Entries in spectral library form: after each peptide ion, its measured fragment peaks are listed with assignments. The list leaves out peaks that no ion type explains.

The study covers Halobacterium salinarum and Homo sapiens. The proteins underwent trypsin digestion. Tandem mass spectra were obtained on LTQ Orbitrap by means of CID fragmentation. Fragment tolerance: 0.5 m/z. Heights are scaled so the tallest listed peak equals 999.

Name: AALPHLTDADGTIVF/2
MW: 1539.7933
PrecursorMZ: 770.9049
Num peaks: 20
265.03 47 y2+
573.13 118 b12-H2O++
582.14 101 b12++
603.11 21 b6+
629.68 410 b13-H2O++
638.72 458 b13++
643.20 82 y12++
679.22 458 b14-H2O++
688.22 999 b14++
699.62 53 y13++
704.32 42 b7+
819.33 23 b8+
890.23 53 b9+
1005.31 64 b10+
1062.35 19 b11+
1145.47 40 b12-H2O+
1163.38 104 b12+
1258.43 89 b13-H2O+
1276.47 439 b13+
1285.42 31 y12+
ID confidence: high